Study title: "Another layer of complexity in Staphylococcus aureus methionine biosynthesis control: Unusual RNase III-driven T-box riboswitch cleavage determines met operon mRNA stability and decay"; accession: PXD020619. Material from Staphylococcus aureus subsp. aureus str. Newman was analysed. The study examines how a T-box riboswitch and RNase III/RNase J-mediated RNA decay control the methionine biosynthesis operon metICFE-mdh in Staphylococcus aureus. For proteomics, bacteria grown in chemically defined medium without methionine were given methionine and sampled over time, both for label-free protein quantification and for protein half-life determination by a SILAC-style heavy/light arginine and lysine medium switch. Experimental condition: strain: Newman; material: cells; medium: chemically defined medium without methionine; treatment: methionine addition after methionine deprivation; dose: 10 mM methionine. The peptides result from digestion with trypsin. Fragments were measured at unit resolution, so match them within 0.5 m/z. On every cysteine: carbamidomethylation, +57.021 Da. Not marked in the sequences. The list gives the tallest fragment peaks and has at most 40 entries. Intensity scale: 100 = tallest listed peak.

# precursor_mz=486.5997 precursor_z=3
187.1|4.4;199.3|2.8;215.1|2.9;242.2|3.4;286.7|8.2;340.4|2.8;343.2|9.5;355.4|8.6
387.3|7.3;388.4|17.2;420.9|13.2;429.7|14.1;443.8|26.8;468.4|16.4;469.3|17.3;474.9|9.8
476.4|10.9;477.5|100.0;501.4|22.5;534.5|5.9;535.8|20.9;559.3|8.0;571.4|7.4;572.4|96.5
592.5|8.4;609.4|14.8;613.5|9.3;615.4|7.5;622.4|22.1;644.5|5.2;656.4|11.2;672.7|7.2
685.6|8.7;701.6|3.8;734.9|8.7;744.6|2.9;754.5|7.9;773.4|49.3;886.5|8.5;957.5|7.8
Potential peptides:
1. DVKDADEIALIQK 99%
Mods: none; Formula: C63H108N16O23; Bond coverage: 8 of 12; Observed mass: 1456.777 Da; Stretches of unproven order: D1-V2, K3-D6
Marked peaks: a2 187.1, b2 215.1, y5^2 286.7, b3 or y6^2 343.2, b7^2 387.3, y3 388.4, b8^2 443.8, y4 501.4, b10^2 535.8, y5 572.4, b11^2 592.5, y11-H2O^2 613.5, y11^2 622.4, b6 644.5, b12^2 656.4, y6 685.6, b7 773.4, b8 886.5, b9 957.5